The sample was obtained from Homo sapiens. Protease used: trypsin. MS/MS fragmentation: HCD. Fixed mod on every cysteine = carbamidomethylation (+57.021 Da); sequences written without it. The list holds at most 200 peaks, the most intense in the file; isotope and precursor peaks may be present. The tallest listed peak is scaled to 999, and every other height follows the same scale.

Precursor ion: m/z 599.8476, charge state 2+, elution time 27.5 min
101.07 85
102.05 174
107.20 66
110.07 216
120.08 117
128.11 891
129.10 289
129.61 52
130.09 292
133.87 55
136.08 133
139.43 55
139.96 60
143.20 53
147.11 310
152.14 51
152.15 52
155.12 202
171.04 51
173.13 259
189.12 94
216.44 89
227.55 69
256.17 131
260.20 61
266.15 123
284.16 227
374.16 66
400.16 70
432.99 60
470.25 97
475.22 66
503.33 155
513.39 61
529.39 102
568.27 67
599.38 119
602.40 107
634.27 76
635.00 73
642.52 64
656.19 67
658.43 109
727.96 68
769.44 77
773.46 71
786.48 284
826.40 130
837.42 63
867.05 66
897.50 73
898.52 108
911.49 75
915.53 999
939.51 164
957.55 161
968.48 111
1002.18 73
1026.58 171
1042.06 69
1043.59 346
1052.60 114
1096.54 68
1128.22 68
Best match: (ac)-LQEQERLLK
Certainty: high, 99%
PTMs: acetylation on the N-terminus
Molecular formula: C52H91N15O17
Mass error: +7.4 ppm
Cleavages seen: 8 of 8
Peaks accounted for:
y1	147.11
y2	260.20
y4	529.39
y5	658.43
y6	786.48
y7	915.53
y8	1043.59
b2	284.16
b6	826.40
b7	939.51
b7^2	470.25
b8	1052.60
y1-H2O	129.10
y1-NH3	130.09
y7-H2O	897.50
y7-NH3	898.52
y8-NH3	1026.58
b2-H2O	266.15
a1	128.11
a2	256.17
immonium Q	101.07
immonium E	102.05